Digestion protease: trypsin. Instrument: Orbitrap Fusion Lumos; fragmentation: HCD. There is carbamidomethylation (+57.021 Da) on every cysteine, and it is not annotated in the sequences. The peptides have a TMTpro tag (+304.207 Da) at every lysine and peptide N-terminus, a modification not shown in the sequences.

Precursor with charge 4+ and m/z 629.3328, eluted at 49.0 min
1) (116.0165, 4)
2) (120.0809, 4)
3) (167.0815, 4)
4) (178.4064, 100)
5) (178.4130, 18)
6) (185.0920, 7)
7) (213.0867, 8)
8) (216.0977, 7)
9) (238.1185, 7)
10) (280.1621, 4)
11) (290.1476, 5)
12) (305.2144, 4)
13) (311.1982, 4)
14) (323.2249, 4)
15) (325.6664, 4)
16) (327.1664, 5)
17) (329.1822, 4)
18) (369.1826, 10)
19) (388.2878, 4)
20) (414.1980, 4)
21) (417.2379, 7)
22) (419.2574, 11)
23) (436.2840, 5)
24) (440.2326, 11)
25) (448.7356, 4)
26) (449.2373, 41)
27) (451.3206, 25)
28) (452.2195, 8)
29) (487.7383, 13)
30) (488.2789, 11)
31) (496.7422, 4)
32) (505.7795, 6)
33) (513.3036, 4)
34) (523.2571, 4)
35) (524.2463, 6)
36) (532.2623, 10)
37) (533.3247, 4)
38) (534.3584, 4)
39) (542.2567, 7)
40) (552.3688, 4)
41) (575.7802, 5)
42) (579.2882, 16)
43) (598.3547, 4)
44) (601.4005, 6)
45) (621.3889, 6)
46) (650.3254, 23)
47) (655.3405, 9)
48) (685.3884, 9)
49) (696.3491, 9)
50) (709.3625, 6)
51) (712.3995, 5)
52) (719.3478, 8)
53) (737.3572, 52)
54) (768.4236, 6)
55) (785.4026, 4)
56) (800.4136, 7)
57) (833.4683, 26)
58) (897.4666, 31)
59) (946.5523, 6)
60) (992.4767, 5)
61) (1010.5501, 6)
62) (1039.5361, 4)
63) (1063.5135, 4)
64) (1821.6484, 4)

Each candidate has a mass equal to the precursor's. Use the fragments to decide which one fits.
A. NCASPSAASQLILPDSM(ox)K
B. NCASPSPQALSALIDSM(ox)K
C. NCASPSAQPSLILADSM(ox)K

Best fit: A
The number of matched b and y ions is 14 for A, 8 for B and 9 for C.

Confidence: very high, 99%
Annotation: {"305.2144": "intact tag", "327.1664": "int(PSAA)", "329.1822": "int(SQL)", "414.1980": "int(PSAAS)", "417.2379": "y5-CH4SO++", "419.2574": "b1", "440.2326": "y5-H2O++", "449.2373": "y5++", "451.3206": "y1", "505.7795": "y6++", "534.3584": "y2-CH4SO", "542.2567": "int(PSAASQ)", "579.2882": "b2", "598.3547": "y2", "621.3889": "y3-CH4SO", "650.3254": "b3", "685.3884": "y3", "709.3625": "a4", "719.3478": "b4-H2O", "737.3572": "b4", "800.4136": "y4", "833.4683": "y5-CH4SO", "897.4666": "y5", "946.5523": "y6-CH4SO", "992.4767": "b7", "1010.5501": "y6", "1039.5361": "y17-H2O++", "1063.5135": "b8"}